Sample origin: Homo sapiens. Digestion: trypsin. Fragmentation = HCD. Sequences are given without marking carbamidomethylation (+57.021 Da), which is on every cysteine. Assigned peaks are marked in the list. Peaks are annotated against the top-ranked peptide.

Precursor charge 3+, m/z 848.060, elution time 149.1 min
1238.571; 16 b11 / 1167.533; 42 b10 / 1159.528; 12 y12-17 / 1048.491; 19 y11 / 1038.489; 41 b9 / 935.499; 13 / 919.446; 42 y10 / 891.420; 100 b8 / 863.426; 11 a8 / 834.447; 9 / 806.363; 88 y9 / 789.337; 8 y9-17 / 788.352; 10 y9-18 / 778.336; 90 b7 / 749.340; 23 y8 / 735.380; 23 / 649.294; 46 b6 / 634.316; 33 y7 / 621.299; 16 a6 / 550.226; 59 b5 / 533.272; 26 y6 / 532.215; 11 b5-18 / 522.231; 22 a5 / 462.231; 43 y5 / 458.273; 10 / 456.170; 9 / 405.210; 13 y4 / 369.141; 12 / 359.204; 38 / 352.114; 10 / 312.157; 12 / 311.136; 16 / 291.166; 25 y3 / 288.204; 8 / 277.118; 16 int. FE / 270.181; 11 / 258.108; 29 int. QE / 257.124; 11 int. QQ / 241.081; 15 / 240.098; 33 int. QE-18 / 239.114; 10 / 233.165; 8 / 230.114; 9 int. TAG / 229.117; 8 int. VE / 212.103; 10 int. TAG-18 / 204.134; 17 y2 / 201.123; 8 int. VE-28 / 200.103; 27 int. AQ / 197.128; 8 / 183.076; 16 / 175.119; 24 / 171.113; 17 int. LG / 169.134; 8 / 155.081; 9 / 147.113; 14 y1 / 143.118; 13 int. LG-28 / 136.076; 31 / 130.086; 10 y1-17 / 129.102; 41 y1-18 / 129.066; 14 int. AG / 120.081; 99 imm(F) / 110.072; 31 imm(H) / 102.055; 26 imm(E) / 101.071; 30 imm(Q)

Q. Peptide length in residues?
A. Peptide length = 24 residues.

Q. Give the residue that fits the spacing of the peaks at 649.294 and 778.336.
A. Gap 129.042: glutamate (E), residue mass 129.043.

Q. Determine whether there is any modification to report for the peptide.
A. Modified: yes (cyclisation to pyroglutamate on the N-terminus).

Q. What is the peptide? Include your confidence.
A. [Gln->pyro-Glu]-QVDSHVELFEAQQELGDTAGNSGK, probability 99%

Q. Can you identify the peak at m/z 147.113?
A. It is y1 at m/z 147.113: the last residue (K), charge 1+.

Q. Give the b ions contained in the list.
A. b5, b6, b7, b8, b9, b10 and b11.

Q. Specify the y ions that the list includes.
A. y1, y2, y3, y4, y5, y6, y7, y8, y9, y10 and y11.